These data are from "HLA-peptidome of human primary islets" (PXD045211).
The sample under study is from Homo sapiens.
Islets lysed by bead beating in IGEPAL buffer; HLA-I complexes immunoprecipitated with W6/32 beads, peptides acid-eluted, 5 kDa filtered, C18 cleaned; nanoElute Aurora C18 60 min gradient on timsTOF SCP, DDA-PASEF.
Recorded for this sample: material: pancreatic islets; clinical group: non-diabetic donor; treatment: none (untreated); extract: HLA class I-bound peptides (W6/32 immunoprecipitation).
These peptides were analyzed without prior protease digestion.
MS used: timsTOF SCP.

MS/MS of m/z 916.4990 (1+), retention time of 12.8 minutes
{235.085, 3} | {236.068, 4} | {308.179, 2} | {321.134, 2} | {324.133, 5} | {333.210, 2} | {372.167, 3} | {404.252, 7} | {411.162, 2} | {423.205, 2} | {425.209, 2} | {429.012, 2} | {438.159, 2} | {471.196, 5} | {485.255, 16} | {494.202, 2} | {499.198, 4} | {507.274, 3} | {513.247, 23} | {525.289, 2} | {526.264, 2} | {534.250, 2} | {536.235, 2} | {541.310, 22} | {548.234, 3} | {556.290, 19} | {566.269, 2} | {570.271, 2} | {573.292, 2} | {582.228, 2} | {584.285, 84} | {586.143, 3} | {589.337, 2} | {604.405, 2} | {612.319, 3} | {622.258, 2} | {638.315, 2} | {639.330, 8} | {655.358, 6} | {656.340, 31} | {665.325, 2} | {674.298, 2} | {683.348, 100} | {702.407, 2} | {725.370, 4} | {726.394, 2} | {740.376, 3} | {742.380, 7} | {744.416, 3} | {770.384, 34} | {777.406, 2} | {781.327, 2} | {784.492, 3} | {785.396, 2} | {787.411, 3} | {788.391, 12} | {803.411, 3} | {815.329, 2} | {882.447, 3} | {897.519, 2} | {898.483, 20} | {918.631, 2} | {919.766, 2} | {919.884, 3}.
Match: LFDHAVSK (near certain, 99%)
PTMs: none
Calculated mass: 915.4814 Da
Intensity explained: 76%
Backbone bonds with an ion: 7 of 7
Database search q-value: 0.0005
Protein match: Long-chain-fatty-acid--CoA ligase 4 (ACSL4, O60488)
Position in protein: 82-89
Organism: Homo sapiens
Explained peaks:
333.210  y3 +VSK
404.252  y4 +A
541.310  y5 +H
656.340  y6 +D
803.411  y7 +F
513.247  b4
584.285  b5 +A
683.348  b6 +V
770.384  b7 +S
785.396  y7-H2O
566.269  b5-H2O
485.255  a4
556.290  a5
655.358  a6
742.380  a7
898.483  precursor-H2O
324.133  int(DHA)
423.205  int(DHAV)
471.196  int(FDHA)